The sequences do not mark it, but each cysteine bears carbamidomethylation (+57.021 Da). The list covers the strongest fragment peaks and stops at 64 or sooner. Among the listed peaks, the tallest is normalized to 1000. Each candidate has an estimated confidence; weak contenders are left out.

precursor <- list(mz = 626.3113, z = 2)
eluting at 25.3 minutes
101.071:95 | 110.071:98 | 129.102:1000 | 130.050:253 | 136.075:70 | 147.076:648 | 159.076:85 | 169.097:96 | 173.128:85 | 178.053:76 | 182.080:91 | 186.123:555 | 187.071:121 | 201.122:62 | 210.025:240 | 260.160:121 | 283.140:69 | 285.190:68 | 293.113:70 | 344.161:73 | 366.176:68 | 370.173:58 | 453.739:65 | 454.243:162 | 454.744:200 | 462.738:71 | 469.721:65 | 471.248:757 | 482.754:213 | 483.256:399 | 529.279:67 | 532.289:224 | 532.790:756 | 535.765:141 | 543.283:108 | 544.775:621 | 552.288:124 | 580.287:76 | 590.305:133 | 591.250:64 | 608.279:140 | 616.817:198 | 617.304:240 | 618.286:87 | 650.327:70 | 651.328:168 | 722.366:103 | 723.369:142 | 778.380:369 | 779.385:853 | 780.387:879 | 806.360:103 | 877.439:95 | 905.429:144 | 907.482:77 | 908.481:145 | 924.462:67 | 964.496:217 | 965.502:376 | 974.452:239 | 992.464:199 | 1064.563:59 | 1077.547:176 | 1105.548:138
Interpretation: SRDASTSTVSIQ
Assignment confidence: strong
Modified residues: none; Elemental formula: C49H86N16O22; Theoretical neutral mass: 1250.6103 Da; Precursor mass error: -1.8 ppm; Share of listed intensity explained: 19%; Cleavages seen: 5 of 11; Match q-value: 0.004; From protein: Disks large-associated protein 1 (DLGAP1, O14490); Position in protein: 731-742; Precursor neutral mass: 1250.608 Da; Specificity: one end was not made by the enzyme
Fragment annotation: 147.076 [y1], 260.160 [y2], 618.286 [b6], 806.360 [b8], 905.429 [b9], 992.464 [b10], 1105.548 [b11], 130.050 [y1-NH3], 974.452 [b10-H2O], 877.439 [a9], 1077.547 [a11], 617.304 [parent-H2O²⁺], 101.071 [Imm-Q]

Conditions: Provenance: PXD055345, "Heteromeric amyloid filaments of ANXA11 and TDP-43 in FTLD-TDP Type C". The biological source of the sample is Homo sapiens. Recorded for this sample: material: prefrontal cortex, sarkosyl-insoluble filament extract; clinical group: FTLD-TDP type C; extract: sarkosyl-insoluble, chymotrypsin digest; fraction: 1. Digestion enzyme: chymotrypsin. The fragmentation method was HCD, and the measurements were made on Q Exactive Plus.